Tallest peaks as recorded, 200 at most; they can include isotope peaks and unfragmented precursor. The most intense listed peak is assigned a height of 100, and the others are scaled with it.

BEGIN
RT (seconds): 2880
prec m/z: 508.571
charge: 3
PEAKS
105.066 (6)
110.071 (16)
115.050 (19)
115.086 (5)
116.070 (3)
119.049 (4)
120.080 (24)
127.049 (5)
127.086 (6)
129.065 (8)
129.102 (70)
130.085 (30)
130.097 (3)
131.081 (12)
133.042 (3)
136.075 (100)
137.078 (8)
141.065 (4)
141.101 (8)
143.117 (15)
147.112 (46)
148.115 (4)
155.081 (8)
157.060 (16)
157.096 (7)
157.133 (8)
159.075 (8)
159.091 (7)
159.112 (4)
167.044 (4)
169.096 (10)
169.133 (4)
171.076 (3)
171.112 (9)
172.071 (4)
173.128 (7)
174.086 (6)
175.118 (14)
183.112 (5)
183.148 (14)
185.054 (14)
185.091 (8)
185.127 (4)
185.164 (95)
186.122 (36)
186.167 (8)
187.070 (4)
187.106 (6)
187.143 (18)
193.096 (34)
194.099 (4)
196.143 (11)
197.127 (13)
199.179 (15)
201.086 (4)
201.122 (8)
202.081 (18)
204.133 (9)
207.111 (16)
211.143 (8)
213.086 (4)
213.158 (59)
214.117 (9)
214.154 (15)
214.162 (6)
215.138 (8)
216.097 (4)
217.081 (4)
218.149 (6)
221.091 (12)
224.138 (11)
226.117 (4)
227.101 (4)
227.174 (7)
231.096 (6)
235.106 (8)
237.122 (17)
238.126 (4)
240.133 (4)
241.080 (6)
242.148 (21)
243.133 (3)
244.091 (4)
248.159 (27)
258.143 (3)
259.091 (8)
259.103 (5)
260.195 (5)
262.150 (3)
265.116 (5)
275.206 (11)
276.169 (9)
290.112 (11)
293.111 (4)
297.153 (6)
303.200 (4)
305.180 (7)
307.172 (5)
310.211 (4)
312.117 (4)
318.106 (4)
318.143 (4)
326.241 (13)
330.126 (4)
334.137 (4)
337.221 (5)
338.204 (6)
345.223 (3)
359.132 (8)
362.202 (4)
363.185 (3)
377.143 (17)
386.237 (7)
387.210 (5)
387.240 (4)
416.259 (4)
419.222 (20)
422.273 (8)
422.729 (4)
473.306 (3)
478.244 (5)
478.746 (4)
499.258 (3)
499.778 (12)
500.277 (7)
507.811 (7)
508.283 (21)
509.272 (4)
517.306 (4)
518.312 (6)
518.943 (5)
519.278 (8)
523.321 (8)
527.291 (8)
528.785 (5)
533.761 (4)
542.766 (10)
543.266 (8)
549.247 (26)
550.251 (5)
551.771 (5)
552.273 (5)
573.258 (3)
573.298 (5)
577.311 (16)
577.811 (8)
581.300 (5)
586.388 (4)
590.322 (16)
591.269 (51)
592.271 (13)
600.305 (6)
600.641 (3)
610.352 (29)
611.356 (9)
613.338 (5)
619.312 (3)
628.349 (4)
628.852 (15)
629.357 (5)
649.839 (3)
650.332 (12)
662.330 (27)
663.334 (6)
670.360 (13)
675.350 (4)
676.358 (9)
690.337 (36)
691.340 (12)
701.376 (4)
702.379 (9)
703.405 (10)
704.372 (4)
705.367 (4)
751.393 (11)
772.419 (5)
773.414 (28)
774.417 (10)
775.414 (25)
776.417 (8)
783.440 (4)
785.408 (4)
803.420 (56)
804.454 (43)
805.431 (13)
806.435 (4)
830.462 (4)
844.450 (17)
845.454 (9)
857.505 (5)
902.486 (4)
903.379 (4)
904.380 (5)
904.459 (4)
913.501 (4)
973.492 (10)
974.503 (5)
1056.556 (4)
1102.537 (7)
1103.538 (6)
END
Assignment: SNGYEEAYSTFKK, probability 99%
Elemental formula: C68H98N16O24
Monoisotopic mass: 1522.6940 Da
Intensity explained: 25%
Bonds covered: 11 of 12
Organism: Sparus aurata
Neutral mass: 1522.691 Da
Order not shown by the fragments: S1-N2
Fragment ions:
m/z 120.080: F immonium
m/z 129.102: y1-H2O
m/z 130.085: y1-NH3
m/z 136.075: Y immonium
m/z 137.078: Y immonium 13C
m/z 147.112: y1
m/z 148.115: y1 13C
m/z 174.086: a2
m/z 185.054: b2-NH3
m/z 202.081: b2
m/z 259.103: b3
m/z 275.206: y2
m/z 312.117: EEA-H2O internal
m/z 330.126: EEA internal
m/z 387.210: y6 2+
m/z 422.273: y3
m/z 422.729: y7 2+
m/z 478.244: y8-H2O 2+
m/z 478.746: y8-H2O 2+ 13C
m/z 523.321: y4
m/z 542.766: y9-H2O 2+
m/z 543.266: y9-H2O 2+ 13C
m/z 551.771: y9 2+
m/z 552.273: y9 2+ 13C
m/z 610.352: y5
m/z 611.356: y5 13C
m/z 773.414: y6
m/z 774.417: y6 13C
m/z 844.450: y7
m/z 845.454: y7 13C
m/z 973.492: y8
m/z 974.503: y8 13C
m/z 1102.537: y9
m/z 1103.538: y9 13C
Looks chimeric with: SADGVLVAGVK [z=2] - b2 159.075, y3 303.200, y5 473.306, y6 586.388, y9 857.505

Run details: The sample derives from Sparus aurata. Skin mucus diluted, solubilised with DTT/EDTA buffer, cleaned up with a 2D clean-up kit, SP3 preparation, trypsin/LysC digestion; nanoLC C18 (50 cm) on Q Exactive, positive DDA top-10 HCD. Experimental condition: material: skin mucus; treatment: hypoxia. Protein cleavage by trypsin. Tandem mass spectra were obtained on Q Exactive.